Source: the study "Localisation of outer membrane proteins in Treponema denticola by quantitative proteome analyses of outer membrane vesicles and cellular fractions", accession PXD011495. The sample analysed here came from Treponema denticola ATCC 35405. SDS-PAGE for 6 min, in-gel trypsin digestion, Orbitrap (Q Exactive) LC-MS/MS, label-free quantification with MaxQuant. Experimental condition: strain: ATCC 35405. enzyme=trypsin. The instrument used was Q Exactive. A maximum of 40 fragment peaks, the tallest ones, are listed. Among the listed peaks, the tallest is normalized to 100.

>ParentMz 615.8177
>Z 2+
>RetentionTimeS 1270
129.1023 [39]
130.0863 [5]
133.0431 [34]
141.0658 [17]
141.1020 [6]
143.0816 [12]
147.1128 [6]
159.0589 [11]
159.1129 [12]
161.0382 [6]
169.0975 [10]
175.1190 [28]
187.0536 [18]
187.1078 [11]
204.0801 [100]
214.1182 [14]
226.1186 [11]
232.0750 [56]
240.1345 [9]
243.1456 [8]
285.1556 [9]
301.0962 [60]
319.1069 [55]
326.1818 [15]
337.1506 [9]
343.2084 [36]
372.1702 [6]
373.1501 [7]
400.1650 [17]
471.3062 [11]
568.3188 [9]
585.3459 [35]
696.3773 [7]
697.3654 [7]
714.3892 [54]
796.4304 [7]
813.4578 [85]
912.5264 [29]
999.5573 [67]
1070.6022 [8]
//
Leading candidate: C[Carbamidomethyl]ASVVENKPAR (99%)
PTMs: carbamidomethylation on C1 | Theoretical neutral mass: 1229.6187 Da | Precursor error: +1.8 ppm | Share of listed intensity explained: 81% | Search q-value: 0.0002 | Source protein: Uncharacterized protein (TDE_0570, Q73Q73) | Location: 179-189 | Neutral mass: 1229.621 Da | Residues whose order the peaks leave open: P9-A10
Labelled peaks: 133.0431 -> a1, 141.1020 -> PA-CO internal, 159.1129 -> SV-CO internal, 169.0975 -> PA internal, 175.1190 -> y1, 187.1078 -> SV internal, 204.0801 -> a2, 232.0750 -> b2, 243.1456 -> NK internal, 301.0962 -> b3-H2O, 319.1069 -> b3, 326.1818 -> y3-NH3, 343.2084 -> y3, 400.1650 -> b4-H2O, 471.3062 -> y4, 568.3188 -> y5-NH3, 585.3459 -> y5, 696.3773 -> y6-H2O, 697.3654 -> y6-NH3, 714.3892 -> y6, 796.4304 -> y7-NH3, 813.4578 -> y7, 912.5264 -> y8, 999.5573 -> y9, 1070.6022 -> y10